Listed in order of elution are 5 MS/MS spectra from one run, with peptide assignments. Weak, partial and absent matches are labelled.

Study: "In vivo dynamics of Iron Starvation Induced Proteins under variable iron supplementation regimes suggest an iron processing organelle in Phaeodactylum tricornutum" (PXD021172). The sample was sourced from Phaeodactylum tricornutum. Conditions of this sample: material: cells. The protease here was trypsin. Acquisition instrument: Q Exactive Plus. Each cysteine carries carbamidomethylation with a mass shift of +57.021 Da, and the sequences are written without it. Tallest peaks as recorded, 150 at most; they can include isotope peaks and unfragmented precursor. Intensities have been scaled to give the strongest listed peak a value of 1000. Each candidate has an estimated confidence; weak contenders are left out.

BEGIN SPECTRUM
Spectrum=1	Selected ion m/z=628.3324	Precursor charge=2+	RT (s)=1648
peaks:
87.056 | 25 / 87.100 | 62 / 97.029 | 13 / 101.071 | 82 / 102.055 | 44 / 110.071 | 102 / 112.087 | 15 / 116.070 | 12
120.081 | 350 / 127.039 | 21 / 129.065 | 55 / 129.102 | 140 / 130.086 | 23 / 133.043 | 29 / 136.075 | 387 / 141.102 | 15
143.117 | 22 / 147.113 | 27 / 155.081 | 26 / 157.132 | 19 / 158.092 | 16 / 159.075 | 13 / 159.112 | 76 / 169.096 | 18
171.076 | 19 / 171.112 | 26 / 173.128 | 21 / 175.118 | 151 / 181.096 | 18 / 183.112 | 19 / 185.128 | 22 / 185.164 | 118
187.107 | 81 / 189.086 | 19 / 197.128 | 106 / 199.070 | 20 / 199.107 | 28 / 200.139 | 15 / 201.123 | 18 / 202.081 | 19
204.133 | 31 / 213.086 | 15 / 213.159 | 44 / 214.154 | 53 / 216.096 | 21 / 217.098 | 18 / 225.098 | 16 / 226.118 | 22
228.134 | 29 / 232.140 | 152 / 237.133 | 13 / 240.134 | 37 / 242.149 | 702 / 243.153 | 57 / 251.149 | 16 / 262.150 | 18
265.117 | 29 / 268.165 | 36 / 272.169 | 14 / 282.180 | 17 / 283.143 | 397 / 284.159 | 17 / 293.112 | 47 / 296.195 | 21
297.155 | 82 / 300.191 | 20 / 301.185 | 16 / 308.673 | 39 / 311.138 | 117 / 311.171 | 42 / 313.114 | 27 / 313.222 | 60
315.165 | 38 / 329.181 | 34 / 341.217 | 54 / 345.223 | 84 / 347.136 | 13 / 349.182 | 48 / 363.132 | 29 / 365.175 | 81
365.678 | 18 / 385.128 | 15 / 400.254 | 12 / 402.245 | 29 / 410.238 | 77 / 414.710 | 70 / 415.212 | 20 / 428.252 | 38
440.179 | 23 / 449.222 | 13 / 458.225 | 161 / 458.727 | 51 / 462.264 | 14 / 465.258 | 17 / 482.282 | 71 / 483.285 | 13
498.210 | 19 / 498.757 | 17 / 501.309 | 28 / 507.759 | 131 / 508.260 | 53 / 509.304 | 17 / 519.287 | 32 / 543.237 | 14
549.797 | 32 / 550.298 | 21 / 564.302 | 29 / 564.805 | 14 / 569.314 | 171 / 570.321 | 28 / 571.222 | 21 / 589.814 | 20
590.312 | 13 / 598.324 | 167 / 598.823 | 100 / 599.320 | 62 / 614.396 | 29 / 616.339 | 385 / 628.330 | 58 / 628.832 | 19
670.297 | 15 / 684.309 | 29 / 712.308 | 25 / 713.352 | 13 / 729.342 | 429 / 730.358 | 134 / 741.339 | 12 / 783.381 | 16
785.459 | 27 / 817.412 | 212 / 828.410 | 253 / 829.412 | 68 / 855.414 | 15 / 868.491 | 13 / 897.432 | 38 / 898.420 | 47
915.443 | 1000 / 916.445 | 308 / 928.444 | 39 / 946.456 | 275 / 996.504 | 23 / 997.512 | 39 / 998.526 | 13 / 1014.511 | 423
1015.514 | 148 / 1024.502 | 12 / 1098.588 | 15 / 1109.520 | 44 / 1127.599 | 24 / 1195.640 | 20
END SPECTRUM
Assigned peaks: -
Top hit: no reliable match
Some peaks fit a peptide that may have been co-isolated: FYESNPGLSSR (2+, m/z 628.80): y1 175.118, y2 262.150, b2 311.138, y3 349.182, b3 440.179, y4 462.264, y5 519.287, y6 616.339, y8 817.412, y9 946.456, y10 1109.520

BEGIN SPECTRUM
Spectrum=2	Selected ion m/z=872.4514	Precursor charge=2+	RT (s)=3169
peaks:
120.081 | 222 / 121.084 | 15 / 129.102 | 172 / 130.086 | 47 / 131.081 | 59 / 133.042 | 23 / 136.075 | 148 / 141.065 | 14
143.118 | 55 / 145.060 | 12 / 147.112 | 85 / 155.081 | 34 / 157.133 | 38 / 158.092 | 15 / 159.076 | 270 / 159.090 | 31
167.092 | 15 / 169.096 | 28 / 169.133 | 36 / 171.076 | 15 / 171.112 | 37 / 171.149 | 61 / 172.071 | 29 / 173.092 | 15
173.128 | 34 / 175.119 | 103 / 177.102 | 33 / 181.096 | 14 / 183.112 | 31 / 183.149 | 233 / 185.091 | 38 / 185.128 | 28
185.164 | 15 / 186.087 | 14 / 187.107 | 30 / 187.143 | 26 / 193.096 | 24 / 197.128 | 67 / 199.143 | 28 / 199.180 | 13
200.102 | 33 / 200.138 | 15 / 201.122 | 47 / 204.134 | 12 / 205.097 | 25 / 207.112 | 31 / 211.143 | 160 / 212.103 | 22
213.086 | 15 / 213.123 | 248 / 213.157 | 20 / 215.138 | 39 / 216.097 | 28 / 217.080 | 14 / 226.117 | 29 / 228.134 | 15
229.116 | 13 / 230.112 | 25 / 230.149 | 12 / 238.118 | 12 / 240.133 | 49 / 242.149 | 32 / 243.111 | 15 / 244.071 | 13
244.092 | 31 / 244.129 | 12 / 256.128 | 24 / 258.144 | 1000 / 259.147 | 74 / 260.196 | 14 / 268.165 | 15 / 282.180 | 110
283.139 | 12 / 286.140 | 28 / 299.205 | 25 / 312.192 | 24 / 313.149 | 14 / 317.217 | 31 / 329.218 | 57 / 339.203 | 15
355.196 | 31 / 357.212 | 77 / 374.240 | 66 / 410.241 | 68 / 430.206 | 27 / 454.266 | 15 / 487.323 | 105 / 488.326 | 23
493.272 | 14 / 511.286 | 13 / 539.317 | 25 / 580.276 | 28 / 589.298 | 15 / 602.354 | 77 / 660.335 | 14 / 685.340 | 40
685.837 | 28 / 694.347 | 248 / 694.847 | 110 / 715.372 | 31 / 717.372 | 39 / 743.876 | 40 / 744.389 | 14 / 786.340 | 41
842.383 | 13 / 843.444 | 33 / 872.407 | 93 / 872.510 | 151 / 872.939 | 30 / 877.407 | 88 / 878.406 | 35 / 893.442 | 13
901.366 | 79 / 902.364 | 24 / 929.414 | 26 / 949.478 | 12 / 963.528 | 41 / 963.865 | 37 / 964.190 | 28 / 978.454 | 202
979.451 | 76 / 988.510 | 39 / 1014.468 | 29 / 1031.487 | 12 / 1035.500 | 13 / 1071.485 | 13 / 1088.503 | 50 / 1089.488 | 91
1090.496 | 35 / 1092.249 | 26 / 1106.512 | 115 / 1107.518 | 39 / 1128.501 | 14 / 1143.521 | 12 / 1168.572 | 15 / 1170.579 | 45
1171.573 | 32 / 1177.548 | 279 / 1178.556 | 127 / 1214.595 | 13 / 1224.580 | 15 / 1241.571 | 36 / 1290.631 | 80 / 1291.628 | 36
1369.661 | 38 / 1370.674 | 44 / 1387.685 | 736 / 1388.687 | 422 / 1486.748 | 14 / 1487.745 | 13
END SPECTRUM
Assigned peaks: -
Top hit: no peptide assigned

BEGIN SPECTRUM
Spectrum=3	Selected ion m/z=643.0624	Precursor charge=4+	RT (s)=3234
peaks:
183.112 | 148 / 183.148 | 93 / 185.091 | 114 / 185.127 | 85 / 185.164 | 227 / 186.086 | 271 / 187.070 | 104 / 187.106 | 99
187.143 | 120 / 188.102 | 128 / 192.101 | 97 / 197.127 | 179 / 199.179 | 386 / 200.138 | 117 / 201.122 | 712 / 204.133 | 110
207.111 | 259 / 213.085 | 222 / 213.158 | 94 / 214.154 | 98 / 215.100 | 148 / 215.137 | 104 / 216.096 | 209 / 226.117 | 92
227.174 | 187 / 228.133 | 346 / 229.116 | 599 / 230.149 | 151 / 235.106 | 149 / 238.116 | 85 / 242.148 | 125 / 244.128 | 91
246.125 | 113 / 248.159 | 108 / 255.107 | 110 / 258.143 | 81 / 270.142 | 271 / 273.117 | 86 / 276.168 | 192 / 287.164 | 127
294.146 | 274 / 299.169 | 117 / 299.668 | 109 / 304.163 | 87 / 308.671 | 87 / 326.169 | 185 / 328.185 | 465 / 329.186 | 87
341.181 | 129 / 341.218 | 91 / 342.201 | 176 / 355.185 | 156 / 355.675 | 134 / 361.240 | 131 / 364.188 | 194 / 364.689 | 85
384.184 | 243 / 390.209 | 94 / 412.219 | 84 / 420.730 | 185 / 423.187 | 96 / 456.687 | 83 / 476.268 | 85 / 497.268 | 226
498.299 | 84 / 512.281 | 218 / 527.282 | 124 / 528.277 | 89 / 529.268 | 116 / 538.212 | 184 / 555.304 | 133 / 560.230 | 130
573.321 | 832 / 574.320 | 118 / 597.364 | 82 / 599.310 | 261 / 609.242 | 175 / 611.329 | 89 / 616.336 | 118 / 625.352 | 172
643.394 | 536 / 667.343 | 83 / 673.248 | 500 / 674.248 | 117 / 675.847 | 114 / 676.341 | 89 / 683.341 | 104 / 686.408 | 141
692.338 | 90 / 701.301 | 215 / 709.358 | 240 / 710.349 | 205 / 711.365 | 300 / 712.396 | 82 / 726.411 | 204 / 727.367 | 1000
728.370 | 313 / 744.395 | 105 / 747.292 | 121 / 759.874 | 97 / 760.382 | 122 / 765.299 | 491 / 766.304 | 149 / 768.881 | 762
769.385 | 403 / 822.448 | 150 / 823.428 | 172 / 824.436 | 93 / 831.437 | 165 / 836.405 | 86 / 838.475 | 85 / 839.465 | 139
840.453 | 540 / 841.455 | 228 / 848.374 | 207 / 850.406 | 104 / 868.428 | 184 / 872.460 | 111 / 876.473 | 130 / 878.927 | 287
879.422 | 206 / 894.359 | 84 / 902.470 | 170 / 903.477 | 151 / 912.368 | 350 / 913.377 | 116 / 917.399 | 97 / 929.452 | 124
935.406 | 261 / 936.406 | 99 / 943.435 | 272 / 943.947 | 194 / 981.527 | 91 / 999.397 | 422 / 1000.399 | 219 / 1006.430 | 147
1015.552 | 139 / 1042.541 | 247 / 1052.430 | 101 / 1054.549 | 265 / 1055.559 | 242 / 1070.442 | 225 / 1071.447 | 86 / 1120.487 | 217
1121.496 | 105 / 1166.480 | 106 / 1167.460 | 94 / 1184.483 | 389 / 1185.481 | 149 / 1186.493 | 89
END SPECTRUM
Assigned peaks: -
Top hit: no confident match

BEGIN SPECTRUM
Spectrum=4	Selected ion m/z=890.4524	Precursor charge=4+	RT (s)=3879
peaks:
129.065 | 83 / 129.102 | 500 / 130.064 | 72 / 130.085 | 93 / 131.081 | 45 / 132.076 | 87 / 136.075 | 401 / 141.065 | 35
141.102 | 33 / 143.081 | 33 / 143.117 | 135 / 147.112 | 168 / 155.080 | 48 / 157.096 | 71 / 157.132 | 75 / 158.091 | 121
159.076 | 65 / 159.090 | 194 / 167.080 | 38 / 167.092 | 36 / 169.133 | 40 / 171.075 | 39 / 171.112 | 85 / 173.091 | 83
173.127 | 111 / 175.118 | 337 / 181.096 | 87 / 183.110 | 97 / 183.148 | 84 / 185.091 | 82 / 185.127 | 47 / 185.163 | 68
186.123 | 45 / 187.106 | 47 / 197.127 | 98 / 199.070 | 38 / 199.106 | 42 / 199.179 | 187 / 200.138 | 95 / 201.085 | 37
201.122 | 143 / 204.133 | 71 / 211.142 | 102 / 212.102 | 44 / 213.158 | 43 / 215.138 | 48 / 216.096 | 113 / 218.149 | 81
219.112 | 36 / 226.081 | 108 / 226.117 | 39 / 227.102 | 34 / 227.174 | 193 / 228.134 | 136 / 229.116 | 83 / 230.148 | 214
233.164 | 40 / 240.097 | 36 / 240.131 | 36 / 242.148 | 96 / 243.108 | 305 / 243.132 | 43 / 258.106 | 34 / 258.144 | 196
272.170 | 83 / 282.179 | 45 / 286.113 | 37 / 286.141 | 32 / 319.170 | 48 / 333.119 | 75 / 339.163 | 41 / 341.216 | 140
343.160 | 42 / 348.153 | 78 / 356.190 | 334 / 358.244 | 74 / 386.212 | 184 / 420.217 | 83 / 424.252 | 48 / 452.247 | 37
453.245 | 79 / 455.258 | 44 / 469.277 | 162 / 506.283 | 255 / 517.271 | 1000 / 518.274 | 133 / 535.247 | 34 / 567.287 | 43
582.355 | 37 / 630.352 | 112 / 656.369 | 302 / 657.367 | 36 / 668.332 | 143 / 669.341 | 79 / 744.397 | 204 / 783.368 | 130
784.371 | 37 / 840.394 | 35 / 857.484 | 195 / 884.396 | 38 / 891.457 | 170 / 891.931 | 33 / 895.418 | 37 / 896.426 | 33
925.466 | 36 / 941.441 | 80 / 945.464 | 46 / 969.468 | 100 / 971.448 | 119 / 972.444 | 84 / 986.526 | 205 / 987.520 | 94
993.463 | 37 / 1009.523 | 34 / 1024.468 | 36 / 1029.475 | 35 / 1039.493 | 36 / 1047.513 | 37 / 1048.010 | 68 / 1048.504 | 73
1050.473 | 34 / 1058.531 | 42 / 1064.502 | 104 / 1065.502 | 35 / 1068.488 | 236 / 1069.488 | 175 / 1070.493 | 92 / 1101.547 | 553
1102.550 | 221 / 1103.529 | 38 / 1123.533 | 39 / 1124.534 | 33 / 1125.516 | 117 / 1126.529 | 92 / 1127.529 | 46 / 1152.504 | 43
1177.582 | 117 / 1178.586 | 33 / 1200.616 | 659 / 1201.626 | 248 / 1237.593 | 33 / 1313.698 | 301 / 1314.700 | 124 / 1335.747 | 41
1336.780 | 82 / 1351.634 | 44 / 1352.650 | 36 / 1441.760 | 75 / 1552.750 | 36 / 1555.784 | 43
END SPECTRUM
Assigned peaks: -
Top hit: none found

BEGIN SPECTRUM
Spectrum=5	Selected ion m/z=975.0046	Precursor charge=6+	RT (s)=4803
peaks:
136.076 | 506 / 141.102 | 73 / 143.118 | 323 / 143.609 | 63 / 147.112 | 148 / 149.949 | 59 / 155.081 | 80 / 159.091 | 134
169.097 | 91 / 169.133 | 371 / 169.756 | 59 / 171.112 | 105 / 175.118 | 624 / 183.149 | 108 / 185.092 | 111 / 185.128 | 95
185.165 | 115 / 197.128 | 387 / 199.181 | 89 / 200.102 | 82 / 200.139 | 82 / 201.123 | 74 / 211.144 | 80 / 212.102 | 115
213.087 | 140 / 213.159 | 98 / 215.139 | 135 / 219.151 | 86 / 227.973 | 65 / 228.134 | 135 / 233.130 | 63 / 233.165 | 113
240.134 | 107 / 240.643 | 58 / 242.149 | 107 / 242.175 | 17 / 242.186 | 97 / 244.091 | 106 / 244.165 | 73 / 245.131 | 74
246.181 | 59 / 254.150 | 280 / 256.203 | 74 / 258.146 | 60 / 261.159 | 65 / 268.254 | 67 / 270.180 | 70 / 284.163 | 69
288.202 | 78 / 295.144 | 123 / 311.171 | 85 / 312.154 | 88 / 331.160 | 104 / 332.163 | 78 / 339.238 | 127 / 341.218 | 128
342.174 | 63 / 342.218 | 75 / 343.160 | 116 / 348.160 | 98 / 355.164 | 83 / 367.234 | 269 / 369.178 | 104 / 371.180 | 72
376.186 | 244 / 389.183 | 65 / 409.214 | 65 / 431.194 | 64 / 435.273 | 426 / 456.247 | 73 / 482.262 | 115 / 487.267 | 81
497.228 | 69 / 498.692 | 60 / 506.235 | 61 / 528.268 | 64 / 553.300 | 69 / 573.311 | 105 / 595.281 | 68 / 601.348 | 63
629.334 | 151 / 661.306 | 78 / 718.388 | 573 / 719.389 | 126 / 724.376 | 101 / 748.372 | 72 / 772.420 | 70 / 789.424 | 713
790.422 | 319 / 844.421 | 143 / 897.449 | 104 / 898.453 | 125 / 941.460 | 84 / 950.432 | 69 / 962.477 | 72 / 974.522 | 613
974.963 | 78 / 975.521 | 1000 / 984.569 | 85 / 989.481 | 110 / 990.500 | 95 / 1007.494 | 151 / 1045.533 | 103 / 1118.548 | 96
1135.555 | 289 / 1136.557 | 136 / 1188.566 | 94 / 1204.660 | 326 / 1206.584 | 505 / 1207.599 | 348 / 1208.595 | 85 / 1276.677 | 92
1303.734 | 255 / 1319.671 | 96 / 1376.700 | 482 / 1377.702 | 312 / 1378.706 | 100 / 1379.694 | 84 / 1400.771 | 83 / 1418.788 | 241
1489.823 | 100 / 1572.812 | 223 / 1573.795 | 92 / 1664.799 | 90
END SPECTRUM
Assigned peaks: -
Top hit: no confident match